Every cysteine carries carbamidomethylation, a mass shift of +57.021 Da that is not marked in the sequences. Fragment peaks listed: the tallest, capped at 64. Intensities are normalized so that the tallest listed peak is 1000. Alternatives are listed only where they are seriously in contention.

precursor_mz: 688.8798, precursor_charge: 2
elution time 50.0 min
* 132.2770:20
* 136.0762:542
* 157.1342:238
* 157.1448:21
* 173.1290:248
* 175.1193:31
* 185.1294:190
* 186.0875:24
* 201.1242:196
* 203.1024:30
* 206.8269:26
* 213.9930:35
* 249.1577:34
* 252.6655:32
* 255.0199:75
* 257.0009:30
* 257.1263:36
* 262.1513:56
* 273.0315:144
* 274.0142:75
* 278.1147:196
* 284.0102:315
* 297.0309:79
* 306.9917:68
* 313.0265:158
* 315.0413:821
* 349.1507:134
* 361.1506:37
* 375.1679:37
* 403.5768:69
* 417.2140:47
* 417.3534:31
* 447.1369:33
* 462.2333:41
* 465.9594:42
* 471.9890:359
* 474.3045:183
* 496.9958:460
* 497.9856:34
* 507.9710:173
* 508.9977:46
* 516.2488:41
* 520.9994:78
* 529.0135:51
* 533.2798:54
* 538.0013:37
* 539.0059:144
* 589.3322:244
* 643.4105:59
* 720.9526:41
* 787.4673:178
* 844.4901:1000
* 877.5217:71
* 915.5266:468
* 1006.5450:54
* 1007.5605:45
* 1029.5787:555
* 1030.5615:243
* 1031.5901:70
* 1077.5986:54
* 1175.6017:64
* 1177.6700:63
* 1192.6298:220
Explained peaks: y1 175.1193, y2 262.1513, y4 474.3045, y5 589.3322, y7 787.4673, y8 844.4901, y9 915.5266, y10 1029.5787, y11 1192.6298, b2 185.1294, b4 462.2333, y11-NH3 1175.6017, b5-NH3 516.2488, a2 157.1342, internal NA 186.0875, internal YN 278.1147, internal YNA 349.1507, immonium Y 136.0762
Sequences that fit:
1. ALYNAGVVDLVSR 99%
PTMs: none; Theoretical neutral mass: 1375.7460 Da; Precursor error: -0.7 ppm; Share of listed intensity explained: 47%; Bonds covered: 9 of 12; Protein: E3 ubiquitin-protein ligase MYLIP (MYLIP, Q8WY64); Taxon: Homo sapiens; Precursor neutral mass: 1375.745 Da

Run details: Sample organism: Homo sapiens. The protein sample was treated with trypsin for digestion. Fragmentation was carried out by HCD.